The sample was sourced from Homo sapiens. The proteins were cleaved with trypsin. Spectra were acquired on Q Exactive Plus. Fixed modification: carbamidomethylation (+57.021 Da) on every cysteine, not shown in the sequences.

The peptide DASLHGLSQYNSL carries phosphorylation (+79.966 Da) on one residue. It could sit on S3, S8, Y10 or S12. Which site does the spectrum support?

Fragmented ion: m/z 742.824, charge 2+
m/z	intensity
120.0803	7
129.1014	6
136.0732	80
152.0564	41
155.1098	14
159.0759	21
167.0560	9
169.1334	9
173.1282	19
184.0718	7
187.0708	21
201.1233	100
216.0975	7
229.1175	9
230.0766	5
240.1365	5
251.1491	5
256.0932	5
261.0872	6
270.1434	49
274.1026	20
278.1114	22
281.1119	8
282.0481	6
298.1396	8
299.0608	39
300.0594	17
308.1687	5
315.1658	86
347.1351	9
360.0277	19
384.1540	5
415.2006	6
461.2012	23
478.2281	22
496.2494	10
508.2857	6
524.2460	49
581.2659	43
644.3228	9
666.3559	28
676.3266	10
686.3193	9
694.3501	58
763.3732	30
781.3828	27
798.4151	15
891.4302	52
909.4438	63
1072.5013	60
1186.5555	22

Position of the modification: S12. Written out: DASLHGLSQYNS[Phospho]L. Localization to S12 is in line with b_10 at 1072.5013 and b_11 at 1186.5555; localization to Y10 is not. When tested against b_8 at 781.3828, b_9 at 909.4438 and b_10 at 1072.5013, the placement at S12 holds and the placement at S8 does not. The signal assigned to b_7 at 694.3501, b_9 at 909.4438 and b_10 at 1072.5013 is compatible with S12 and not with S3.

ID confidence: almost certain, 99%
Labelled peaks: 187.0708 b_2 | 274.1026 b_3 | 524.2460 b_5 | 581.2659 b_6 | 694.3501 b_7 | 781.3828 b_8 | 909.4438 b_9 | 1072.5013 b_10 | 1186.5555 b_11 | 201.1233 y_2-H3PO4 | 315.1658 y_3-H3PO4 | 478.2281 y_4-H3PO4 | 256.0932 b_3-H2O | 763.3732 b_8-H2O | 891.4302 b_9-H2O | 159.0759 a_2 | 496.2494 a_5 | 666.3559 a_7 | 216.0975 int(SQ) | 251.1491 int(LH) | 278.1114 int(YN) | 282.0481 int(NS[Phospho]) | 308.1687 int(LHG) | 136.0732 imm Y